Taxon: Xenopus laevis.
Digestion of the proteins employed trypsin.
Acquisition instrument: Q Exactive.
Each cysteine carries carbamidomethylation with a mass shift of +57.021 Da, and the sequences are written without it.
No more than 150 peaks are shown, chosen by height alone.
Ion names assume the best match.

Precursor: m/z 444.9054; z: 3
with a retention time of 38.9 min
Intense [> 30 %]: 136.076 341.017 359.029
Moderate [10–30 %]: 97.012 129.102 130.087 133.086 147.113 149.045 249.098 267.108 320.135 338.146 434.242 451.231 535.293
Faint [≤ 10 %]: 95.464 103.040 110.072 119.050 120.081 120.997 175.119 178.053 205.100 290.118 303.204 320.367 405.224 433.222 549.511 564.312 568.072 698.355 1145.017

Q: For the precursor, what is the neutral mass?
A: The expression (m/z − 1.00728) × 3 evaluates to 1331.694 Da.

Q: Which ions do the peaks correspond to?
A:
imm(H)	110.072
y1-18	129.102
y1-17	130.087
imm(Y)	136.076
y1	147.113
b2-18	249.098
b2	267.108
internal TMG	290.118
y3	303.204
b3-18	320.135
b3	338.146
b4-18	433.222
y4	434.242
b4	451.231
y5	535.293
b5	564.312
y6	698.355

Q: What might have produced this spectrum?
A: {"EHALLAYTMGVK": "99%"}